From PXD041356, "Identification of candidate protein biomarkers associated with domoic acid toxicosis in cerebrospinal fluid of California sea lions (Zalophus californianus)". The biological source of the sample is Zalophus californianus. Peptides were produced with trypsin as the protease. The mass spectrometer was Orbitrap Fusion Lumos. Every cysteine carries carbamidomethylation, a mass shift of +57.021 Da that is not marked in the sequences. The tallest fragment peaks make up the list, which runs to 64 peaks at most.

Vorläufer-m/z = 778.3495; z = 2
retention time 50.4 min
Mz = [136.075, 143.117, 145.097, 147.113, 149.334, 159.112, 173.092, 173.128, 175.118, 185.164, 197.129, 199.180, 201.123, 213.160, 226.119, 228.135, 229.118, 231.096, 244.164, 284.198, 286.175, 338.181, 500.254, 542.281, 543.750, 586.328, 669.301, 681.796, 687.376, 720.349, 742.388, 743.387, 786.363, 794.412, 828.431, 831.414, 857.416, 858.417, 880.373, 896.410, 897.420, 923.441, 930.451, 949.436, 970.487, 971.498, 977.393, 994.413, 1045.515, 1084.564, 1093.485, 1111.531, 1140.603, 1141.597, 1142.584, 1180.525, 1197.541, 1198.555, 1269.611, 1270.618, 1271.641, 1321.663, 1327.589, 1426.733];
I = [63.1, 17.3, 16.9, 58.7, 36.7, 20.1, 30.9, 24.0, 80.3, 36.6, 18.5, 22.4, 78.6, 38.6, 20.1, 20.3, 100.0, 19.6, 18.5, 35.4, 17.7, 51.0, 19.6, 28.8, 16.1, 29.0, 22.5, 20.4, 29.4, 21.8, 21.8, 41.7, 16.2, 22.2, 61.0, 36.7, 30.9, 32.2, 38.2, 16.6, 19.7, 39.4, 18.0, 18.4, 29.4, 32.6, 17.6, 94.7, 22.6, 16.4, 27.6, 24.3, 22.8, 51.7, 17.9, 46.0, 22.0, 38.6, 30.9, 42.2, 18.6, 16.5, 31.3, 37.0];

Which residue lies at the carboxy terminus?
Lysine, symbol K.

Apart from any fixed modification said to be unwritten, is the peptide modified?
Nope.

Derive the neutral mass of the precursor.
1554.684 Da, obtained as 2 × (m/z − 1.00728).

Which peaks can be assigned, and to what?
147.113 -> y1 | 201.123 -> a2 | 229.118 -> b2 | 720.349 -> y6 | 880.373 -> y7 | 977.393 -> y8-NH3 | 994.413 -> y8 | 1093.485 -> y9 | 1180.525 -> y10 | 1327.589 -> y11

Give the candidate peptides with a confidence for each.
VEFSVNCTEDLDK - 0.90

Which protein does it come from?
NIF3-like protein 1 (NIF3L1, A0A6J2CR90), residues 169 to 181.

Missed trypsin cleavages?
Missed cleavages: none.

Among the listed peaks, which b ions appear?
b2.